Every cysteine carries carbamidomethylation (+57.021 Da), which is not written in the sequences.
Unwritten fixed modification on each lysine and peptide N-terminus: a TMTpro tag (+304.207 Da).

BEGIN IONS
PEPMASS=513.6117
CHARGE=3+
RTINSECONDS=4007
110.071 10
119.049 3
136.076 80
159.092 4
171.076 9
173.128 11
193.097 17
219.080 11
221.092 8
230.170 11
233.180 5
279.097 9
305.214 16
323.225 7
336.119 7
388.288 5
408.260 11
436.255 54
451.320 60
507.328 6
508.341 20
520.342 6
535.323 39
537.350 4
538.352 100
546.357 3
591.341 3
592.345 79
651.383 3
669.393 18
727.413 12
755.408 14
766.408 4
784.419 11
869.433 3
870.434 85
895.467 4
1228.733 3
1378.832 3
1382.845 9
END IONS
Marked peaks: y1 at 451.320, y2 at 538.352, y3 at 669.393, y4 at 784.419, b1 at 436.255, b2 at 535.323, b3 at 592.345, b4 at 755.408, b5 at 870.434, y2-H2O at 520.342, y3-H2O at 651.383, y4-H2O at 766.408, a1 at 408.260, a2 at 507.328, a4 at 727.413, internal-GY-CO at 193.097, internal-MS at 219.080, internal-GY at 221.092, internal-YD at 279.097, internal-GYD at 336.119, imm(Y) at 136.076, tag ion at 305.214
Peptide: MVGYDMSK
ID confidence: secure, 99%
Formula: C55[13C]14H113N11[15N]4O19S2 | Calculated monoisotopic mass: 1537.8130 Da | Error: +0.2 ppm | Precursor neutral mass: 1537.813 Da | Order taken from the database: none

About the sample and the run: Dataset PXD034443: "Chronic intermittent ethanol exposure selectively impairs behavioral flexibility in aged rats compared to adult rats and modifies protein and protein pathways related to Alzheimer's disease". Taxon: Rattus norvegicus. Digestion was done with trypsin. Acquired on Q Exactive HF.